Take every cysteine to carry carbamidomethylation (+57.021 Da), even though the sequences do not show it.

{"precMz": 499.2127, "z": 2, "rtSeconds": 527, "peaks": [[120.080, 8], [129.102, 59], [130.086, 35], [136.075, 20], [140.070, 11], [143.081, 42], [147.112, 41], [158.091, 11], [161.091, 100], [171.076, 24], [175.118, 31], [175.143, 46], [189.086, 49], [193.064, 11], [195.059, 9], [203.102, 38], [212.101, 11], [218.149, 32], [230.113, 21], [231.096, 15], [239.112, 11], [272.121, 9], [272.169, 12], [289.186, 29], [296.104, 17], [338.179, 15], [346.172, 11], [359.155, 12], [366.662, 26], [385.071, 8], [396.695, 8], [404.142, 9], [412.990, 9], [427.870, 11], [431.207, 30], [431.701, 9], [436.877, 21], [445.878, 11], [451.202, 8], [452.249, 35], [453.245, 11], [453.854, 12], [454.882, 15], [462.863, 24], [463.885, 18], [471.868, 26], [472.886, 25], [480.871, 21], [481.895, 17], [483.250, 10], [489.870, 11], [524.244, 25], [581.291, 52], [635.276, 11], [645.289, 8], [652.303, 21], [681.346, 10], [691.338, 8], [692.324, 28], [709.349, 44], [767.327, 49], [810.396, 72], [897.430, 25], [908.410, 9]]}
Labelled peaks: 136.075 is immonium Y, 158.091 is y1-NH3, 175.118 is y1, 203.102 is a2, 231.096 is b2, 338.179 is y2, 524.244 is y4, 635.276 is y5-NH3, 652.303 is y5, 767.327 is y6
Assignment: TEDQGEYR, probability 98%
Modified residues: none
Calculated monoisotopic mass: 996.4149 Da
Precursor mass error: -4.0 ppm
Share of listed intensity explained: 16%
Residues whose order the peaks leave open: T1-E2, G5-E6
Probably co-isolated: TSTQEYAAK/2 at m/z 499.74, with 147.112 is y1, 189.086 is b2, 218.149 is y2, 289.186 is y3, 452.249 is y4, 581.291 is y5, 709.349 is y6, 810.396 is y7, 897.430 is y8

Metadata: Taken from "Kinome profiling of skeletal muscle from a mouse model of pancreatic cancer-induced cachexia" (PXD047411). Source species: Mus musculus. Sample conditions: strain: C57BL/6J; material: quadriceps muscle; extract: multiplexed kinase inhibitor bead enrichment. Cleavage enzyme: trypsin. Acquisition: HCD on Q Exactive HF.